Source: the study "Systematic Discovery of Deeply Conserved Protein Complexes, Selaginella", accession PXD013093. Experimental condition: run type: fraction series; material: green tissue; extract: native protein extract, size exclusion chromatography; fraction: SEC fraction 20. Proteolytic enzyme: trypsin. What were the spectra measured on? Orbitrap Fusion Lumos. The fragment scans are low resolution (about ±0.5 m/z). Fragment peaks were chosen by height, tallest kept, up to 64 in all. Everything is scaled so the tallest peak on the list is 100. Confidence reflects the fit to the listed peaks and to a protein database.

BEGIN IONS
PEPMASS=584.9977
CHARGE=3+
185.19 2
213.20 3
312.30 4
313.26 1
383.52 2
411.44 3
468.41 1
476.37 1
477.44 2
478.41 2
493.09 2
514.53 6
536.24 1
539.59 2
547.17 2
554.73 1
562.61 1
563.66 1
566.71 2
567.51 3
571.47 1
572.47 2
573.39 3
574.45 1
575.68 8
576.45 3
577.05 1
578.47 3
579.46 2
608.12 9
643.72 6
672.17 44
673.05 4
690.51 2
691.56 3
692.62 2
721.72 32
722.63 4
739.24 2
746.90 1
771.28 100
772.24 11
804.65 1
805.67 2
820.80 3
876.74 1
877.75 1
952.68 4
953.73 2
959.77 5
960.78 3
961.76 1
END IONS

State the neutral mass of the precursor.
By the relation M = (m/z − 1.00728) × 3, M is 1751.971 Da.

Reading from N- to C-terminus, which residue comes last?
Arginine, written R.

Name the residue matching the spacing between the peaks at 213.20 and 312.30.
The residue mass of valine (V) is 99.07, which matches the gap of 99.10.

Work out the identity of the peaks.
608.12 is y12 2+ | 643.72 is y13 2+ +A | 672.17 is y14 2+ +G | 721.72 is y15 2+ +V | 771.28 is y16 2+ +V | 514.53 is y16 3+ | 820.80 is y17 2+ +V | 213.20 is b2 +IV | 312.30 is b3 +V | 411.44 is b4 +V | 578.47 is b7-H2O | 579.46 is b7-H2O isotope

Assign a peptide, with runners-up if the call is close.
IVVVGAGSAGLGVLHM(+15.99)TR
Certainty: 99%

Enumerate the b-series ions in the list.
b2, b3 and b4.

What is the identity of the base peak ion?
Ion: y16 2+. m/z: 771.28. Corresponds to the last 16 residues (VVGAGSAGLGVLHMTR), charge 2+.

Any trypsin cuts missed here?
None.